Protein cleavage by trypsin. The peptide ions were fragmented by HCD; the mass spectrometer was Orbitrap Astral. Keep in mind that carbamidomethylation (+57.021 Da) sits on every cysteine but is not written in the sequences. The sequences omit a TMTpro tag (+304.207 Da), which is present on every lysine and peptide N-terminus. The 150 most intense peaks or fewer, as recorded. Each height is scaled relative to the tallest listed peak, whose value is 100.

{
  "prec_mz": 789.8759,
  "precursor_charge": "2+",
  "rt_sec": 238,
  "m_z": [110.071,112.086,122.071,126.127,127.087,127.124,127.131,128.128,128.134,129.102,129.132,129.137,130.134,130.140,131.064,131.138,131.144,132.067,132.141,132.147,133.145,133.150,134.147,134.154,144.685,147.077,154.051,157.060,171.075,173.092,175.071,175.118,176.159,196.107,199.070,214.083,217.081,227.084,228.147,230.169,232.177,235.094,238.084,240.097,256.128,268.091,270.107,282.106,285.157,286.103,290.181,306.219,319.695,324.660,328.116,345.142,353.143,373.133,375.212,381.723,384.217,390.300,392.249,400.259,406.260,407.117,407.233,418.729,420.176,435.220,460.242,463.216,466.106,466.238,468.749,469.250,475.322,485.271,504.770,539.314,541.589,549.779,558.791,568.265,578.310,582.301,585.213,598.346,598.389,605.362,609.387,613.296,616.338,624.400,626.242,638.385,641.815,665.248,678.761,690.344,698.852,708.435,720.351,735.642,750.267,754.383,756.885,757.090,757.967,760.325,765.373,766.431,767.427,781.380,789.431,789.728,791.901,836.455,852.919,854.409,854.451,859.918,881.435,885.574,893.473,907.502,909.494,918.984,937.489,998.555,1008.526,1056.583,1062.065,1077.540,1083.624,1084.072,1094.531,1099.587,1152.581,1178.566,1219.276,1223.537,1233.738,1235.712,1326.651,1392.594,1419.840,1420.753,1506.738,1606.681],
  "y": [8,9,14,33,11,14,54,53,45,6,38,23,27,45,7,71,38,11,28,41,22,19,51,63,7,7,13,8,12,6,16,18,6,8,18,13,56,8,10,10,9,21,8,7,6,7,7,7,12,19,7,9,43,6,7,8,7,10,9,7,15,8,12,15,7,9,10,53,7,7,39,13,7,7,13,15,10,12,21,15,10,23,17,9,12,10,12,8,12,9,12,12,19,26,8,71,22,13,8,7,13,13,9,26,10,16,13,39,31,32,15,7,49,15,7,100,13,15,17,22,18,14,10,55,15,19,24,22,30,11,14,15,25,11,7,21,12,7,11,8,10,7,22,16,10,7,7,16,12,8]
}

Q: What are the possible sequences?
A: SFVESTAGSSSES [99%]

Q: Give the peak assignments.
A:
638.385,b3
131.138,tag reporter
134.154,tag reporter
217.081,y2-H2O
127.131,tag reporter
128.128,tag reporter
134.147,tag reporter
767.427,b4
128.134,tag reporter
130.140,tag reporter
132.147,tag reporter
131.144,tag reporter
129.132,tag reporter
126.127,tag reporter
937.489,b6-H2O
132.141,tag reporter
130.134,tag reporter
129.137,tag reporter
133.145,tag reporter
235.094,y2
133.150,tag reporter
854.451,b5
539.314,b2
836.455,b5-H2O
1008.526,b7-H2O
127.124,tag reporter
392.249,b1
1152.581,b9-H2O
1326.651,b11-H2O

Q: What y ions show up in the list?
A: y2.

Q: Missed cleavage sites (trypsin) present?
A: No missed cleavages.

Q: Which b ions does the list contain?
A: b1, b2, b3, b4 and b5.

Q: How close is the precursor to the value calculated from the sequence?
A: Calculation gives m/z 789.8764, hence an error of -0.6 ppm.